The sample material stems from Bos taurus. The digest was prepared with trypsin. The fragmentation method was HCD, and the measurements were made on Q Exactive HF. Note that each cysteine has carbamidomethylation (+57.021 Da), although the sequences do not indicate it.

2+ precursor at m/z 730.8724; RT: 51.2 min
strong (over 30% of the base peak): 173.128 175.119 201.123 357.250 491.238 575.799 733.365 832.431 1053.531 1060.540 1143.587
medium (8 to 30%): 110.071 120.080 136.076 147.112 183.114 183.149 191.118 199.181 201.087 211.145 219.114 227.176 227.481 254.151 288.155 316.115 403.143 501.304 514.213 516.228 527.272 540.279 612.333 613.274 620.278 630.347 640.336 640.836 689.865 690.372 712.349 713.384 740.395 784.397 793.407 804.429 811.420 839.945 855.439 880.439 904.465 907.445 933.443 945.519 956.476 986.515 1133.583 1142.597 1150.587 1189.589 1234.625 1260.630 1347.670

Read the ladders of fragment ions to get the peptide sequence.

Precursor record: m/z 730.8724 | charge 2+ | neutral mass 1459.730 Da.

For the y series, read from the C-terminus and start from water plus a proton (19.018):
y1 175.119: +156.101 = R
y(n) 491.238: +316.119 = a gap, perhaps C(+57.02) + R
y(n) 620.278: +129.040 = E
y(n) 733.365: +113.087 = L/I
y(n) 832.431: +99.066 = V
y(n) 945.519: +113.088 = L/I
y(n) 1060.540: +115.021 = D
y(n) 1189.589: +129.049 = E
y(n) 1260.630: +71.041 = A
y(n) 1347.670: +87.040 = S
Step from the final y ion to the whole peptide (MH+): 113.07 = L/I

For the b series, read from the N-terminus and start from a proton (1.007):
b2 201.123: +200.116 = a gap, perhaps L/I + S, or T + V
b(n) 516.228: +315.105 = a gap, perhaps E + W

Putting the steps together: LSAEDLVLE[316.119]R. This is not a full sequence. Mass does not tell L from I, so L stands for either.

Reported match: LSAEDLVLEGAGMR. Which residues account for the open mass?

GAGM weighs 316.121, for the gap of 316.119.
Calculated mass 1459.734 Da; observed 1459.730 Da.

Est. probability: 99%
Peaks accounted for: 175.119 [y1], 491.238 [y5], 620.278 [y6], 733.365 [y7], 832.431 [y8], 945.519 [y9], 1060.540 [y10], 1189.589 [y11], 1260.630 [y12], 1347.670 [y13], 201.123 [b2], 516.228 [b5], 183.114 [b2-H2O], 254.151 [b3-H2O], 173.128 [a2], 201.087 [int AE], 316.115 [int AED], 403.143 [int SAED]